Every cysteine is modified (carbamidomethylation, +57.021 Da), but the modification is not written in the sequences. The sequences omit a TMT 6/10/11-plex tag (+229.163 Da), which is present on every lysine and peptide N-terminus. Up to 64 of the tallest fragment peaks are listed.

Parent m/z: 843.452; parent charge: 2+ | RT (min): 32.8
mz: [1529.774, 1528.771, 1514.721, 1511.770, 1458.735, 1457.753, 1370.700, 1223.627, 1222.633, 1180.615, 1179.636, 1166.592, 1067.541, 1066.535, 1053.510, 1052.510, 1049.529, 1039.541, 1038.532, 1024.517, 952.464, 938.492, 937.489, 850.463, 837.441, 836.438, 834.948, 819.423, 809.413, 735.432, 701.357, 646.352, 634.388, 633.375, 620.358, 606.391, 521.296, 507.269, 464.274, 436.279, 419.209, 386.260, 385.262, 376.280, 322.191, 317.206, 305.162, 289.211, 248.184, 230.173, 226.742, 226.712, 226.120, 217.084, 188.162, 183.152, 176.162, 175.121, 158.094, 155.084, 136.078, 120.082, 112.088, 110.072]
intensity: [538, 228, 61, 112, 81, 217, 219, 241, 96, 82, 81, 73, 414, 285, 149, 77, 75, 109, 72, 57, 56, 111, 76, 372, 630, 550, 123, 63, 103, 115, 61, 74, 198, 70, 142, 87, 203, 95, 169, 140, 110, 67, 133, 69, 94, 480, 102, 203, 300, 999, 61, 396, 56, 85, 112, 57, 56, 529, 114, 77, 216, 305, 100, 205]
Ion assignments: immonium R-NH3 (112.09); immonium F (120.08); y1-NH3 (158.09); y1 (175.12); int TD (217.08); whole tag (230.17); a1 (289.21); y2-NH3 (305.16); b1 (317.21); y2 (322.19); y3-NH3 (419.21); a2 (436.28); b2 (464.27); y4 (507.27); b3 (521.30); a4 (606.39); y5 (620.36); b4 (634.39); b5 (735.43); y7-NH3 (819.42); precursor-NH3++ (834.95); y7 (836.44); b6 (850.46); b7 (937.49); a8 (1038.53); y9 (1052.51); b8 (1066.54); b9 (1179.64); y11 (1222.63); b12 (1511.77)
Sequence: SFGLTDSEIANFR (confident)
Formula: C72[13C]4H117N18[15N]O24 | Share of listed intensity explained: 53% | Bond coverage: 11 of 12 | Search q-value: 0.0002 | Precursor neutral mass: 1684.889 Da | Residues the ladder does not order: A10-N11

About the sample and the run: This one is from Arabidopsis thaliana. Sample conditions: material: whole seedlings. Digestion enzyme: trypsin. For these measurements the instrument was Q Exactive and fragmentation was done by HCD.